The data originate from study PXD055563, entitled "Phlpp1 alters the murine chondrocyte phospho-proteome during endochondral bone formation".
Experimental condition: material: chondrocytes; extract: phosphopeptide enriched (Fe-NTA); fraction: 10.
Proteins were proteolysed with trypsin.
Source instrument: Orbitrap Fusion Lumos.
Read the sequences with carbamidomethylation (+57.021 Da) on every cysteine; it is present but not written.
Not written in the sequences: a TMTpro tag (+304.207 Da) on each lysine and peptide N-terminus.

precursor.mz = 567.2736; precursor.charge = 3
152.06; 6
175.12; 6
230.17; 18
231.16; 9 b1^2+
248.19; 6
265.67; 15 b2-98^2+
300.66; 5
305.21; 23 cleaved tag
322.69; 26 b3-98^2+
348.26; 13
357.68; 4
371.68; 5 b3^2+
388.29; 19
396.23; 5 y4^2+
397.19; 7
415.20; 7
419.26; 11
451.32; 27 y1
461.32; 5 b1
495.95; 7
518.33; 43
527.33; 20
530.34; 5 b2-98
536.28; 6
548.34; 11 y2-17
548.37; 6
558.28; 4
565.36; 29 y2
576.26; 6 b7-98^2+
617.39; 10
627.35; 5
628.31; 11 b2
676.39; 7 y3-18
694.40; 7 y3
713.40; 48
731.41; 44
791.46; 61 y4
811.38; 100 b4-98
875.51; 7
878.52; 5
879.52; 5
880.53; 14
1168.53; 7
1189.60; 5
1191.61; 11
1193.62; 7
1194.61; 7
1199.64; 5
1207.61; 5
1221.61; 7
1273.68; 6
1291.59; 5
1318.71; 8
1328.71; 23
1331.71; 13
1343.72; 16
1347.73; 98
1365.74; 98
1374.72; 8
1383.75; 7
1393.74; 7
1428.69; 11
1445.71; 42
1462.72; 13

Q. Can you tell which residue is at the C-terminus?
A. K, that is, lysine.

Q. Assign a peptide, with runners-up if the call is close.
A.
- RS[Phospho]NS[Phospho]PENK (99%)

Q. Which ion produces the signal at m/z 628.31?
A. You are looking at b2 at m/z 628.31, which corresponds to the first 2 residues (RS), charge 1+.